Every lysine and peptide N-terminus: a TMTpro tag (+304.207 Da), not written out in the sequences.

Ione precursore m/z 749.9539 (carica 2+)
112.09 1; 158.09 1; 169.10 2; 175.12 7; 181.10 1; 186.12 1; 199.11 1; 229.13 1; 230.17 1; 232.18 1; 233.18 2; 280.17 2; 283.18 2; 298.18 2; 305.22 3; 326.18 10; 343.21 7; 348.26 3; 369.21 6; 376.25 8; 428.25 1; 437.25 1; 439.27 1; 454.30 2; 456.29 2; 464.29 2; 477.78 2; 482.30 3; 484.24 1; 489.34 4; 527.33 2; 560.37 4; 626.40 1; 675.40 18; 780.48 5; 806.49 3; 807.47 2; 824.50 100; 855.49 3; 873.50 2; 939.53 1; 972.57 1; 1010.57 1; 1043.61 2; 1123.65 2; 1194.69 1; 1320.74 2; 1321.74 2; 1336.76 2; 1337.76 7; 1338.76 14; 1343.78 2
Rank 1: ALADPTVALPAR (prob. 99%)
Modifications: only the fixed ones | Monoisotopic mass: 1497.8840 Da | Precursor error: +6.2 ppm | Matched intensity: 80% | Bond coverage: 9 of 11 | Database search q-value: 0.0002 | Measured neutral mass: 1497.893 Da
Explained peaks:
112.09 1 immonium R-17; 158.09 1 y1-17; 169.10 2 int. PA; 175.12 7 y1; 181.10 1 int. PT-18; 186.12 1 ?; 199.11 1 int. PT; 229.13 1 y2-17; 230.17 1 ?; 232.18 1 ?; 233.18 2 ?; 280.17 2 int. PTV-18; 283.18 2 ?; 298.18 2 int. PTV; 305.22 3 whole tag; 326.18 10 y3-17; 343.21 7 y3; 348.26 3 a1; 369.21 6 int. PTVA; 376.25 8 b1; 428.25 1 ?; 437.25 1 ?; 439.27 1 y4-17; 454.30 2 ?; 456.29 2 y4; 464.29 2 ?; 477.78 2 ?; 482.30 3 int. PTVAL; 484.24 1 ?; 489.34 4 b2; 527.33 2 y5; 560.37 4 b3; 626.40 1 y6; 675.40 18 b4; 780.48 5 ?; 806.49 3 y8-18; 807.47 2 y8-17; 824.50 100 y8; 855.49 3 b6-18; 873.50 2 b6; 939.53 1 y9; 972.57 1 b7; 1010.57 1 y10; 1043.61 2 b8; 1123.65 2 y11; 1194.69 1 ?; 1320.74 2 ?; 1321.74 2 ?; 1336.76 2 ?; 1337.76 7 ?; 1338.76 14 ?; 1343.78 2 ?

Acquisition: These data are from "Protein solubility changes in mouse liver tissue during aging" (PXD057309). The material is from Mus musculus. Recorded for this sample: run type: fraction series; material: liver; fraction: 40. Digestion was done with trypsin. Spectra were acquired by HCD fragmentation; the instrument was Orbitrap Exploris 480.